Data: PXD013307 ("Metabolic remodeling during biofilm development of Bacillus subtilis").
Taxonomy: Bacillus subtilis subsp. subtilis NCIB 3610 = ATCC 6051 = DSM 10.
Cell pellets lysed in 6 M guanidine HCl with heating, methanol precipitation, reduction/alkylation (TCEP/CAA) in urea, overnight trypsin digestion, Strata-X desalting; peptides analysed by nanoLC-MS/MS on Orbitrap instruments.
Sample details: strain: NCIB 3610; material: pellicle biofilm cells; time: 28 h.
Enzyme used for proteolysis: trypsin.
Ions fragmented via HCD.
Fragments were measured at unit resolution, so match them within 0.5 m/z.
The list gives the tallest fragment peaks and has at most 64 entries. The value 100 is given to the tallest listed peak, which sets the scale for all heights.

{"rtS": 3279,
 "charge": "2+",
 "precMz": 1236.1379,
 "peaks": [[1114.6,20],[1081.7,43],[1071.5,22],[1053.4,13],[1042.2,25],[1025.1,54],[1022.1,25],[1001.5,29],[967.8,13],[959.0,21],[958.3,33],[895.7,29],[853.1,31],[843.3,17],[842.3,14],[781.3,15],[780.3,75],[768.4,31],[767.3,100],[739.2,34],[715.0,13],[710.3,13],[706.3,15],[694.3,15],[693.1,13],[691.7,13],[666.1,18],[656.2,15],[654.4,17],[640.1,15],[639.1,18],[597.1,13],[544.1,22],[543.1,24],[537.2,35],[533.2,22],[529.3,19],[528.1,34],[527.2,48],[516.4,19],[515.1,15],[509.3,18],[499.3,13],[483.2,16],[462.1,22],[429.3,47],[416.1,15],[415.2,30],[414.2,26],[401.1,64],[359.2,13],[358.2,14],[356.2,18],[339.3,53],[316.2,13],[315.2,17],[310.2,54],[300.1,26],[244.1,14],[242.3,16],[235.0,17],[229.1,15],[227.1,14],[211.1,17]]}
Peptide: [-17.0265]-QFGIKPIPHIESVFDGGENIYK (0.99)
Modifications: cyclisation to pyroglutamate on the N-terminus
Calculated mass: 2470.2533 Da
Precursor error: +3.2 ppm
Intensity explained: 39%
Order taken from the database: Q1-I4, P8-H9, E11-D15, G16-E18, Y21-K22
Assignments: {"310.2": "y2", "429.3": "b4", "537.2": "y4", "654.4": "b6", "666.1": "y5 or b12++", "767.3": "b7", "768.4": "b7 isotope", "780.3": "y7", "781.3": "y7 isotope", "853.1": "y15++", "958.3": "y17++", "1001.5": "b9", "1022.1": "y18++", "1025.1": "b19++", "1081.7": "b20++", "1114.6": "b10"}